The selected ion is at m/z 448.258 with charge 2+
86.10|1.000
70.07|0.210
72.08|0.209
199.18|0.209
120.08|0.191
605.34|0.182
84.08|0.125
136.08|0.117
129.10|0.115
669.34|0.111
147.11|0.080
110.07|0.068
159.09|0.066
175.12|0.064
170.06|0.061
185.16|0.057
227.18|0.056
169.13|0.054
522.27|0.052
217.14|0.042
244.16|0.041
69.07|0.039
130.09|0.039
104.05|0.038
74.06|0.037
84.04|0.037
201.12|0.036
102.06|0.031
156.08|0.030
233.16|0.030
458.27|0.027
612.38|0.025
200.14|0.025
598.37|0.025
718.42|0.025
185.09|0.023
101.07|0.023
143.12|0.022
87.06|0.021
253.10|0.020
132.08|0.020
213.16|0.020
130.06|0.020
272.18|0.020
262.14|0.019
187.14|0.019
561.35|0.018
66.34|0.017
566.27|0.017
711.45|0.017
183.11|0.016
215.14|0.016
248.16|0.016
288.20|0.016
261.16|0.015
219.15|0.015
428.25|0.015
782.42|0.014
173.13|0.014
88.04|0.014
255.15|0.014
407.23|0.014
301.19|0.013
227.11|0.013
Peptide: LLFSM[Oxidation]LR
Chance of being right: 99%
Mods: oxidation on M5
Calculated monoisotopic mass: 894.4997 Da
Intensity explained: 50%
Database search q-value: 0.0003
Source protein: Neurobeachin (Nbea, Q9EPN1)
Residues: 187-193
Organism: Mus musculus
Measured neutral mass: 894.501 Da
Assigned peaks: y1+ 175.12; y2+ 288.20; y4+ 522.27; y5+ 669.34; y6+ 782.42; b2+ 227.18; y4-CH4SO+ 458.27; y5-CH4SO+ 605.34; y6-CH4SO+ 718.42; a2+ 199.18; int(LF-CO) 233.16; int(LF) 261.16; L/I immonium 86.10; M immonium 104.05; F immonium 120.08

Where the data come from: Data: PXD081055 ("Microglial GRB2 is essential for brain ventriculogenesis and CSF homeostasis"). Sample: Mus musculus. Recorded for this sample: material: whole brain; genotype: wild type (Grb2 fl/fl control). Digestion was done with trypsin. Instrument: Q Exactive Plus, HCD.